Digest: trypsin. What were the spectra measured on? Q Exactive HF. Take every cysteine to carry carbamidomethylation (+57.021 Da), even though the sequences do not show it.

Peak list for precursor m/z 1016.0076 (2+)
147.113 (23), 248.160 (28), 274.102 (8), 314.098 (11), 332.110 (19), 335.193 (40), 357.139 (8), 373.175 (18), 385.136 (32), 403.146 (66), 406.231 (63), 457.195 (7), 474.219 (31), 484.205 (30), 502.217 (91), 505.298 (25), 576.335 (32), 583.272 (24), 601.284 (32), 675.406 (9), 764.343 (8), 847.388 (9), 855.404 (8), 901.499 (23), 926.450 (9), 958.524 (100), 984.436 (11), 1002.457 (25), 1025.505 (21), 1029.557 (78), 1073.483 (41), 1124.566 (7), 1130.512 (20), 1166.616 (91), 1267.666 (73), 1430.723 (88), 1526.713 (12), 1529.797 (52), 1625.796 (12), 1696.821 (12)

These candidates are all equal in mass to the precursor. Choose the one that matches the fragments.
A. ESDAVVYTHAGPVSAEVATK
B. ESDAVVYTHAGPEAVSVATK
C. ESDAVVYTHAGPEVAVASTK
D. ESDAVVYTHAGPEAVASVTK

C, which is ESDAVVYTHAGPEVAVASTK.

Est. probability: 0.99
Fragment matches: y1 147.113, y2 248.160, internal SDA 274.102, b3-H2O 314.098, b3 332.110, y3 335.193, b4-H2O 385.136, b4 403.146, y4 406.231, a5 474.219, b5-H2O 484.205, b5 502.217, y5 505.298, y6 576.335, b6-H2O 583.272, b6 601.284, y7 675.406, b7 764.343, b8-H2O 847.388, y9 901.499, y10 958.524, b9-H2O 984.436, b9 1002.457, y11 1029.557, b10 1073.483, b11 1130.512, y12 1166.616, y13 1267.666, y14 1430.723, b15 1526.713, y15 1529.797, b17 1696.821